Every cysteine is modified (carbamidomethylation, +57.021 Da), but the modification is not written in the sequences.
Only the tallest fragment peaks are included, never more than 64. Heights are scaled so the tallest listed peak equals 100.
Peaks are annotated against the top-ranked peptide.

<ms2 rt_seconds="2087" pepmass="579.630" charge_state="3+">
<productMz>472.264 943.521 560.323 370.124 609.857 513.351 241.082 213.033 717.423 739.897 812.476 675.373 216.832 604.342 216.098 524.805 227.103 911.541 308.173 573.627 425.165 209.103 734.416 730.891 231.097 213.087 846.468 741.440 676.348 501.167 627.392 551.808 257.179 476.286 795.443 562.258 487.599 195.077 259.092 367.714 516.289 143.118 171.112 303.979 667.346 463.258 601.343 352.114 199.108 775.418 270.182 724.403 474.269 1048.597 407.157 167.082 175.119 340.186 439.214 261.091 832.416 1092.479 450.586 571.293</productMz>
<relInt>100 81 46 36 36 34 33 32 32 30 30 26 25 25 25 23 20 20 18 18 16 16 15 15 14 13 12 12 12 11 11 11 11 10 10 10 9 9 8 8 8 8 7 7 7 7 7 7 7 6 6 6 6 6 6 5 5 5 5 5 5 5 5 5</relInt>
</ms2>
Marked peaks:
y4 513.351
y4++ 257.179
y5 627.392
y6 741.440
y7 812.476
y8 911.541
y9 1048.597
y9++ 524.805
y10++ 560.323
y11++ 609.857
y12++ 675.373
y12+++ 450.586
y13++ 739.897
b2 259.092
y6-NH3 724.403
y7-NH3 795.443
y9-NH3++ 516.289
y10-NH3++ 551.808
y11-NH3++ 601.343
y13-H2O++ 730.891
b2-H2O 241.082
b3-H2O 370.124
b4-H2O 501.167
b10-H2O 1092.479
a2 231.097
precursor-H2O+++ 573.627
internal-VA-CO 143.118
internal-VA 171.112
internal-AH 209.103
internal-EM 261.091
internal-VAH 308.173
internal-MVAH 439.214
Possible sequences:
1. EEEMVAHVANNPIRK (confidence 0.99)
Elemental formula: C73H121N23O24S | Monoisotopic mass: 1735.8676 Da | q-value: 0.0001 | Protein match: Phosphodiesterase (pde6c, Q6P4P8) | Organism: Danio rerio | Observed mass: 1735.868 Da | Order not shown by the fragments: P12-K15

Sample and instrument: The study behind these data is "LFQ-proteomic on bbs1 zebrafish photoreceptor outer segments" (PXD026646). Sample origin: Danio rerio. Outer segments isolated from dissected retinae, sucrose gradient enrichment, iST kit digestion (trypsin), iRT spike-in; nanoLC C18 (M-Class) on Q Exactive HF-X, DDA top20 HCD, label-free quantification. Recorded for this sample: material: photoreceptor outer segments (retina); genotype: bbs1 knockout; time: adult, 5 months; extract: sucrose gradient enriched outer segments. Cleaved with trypsin. Fragment ions were generated by HCD.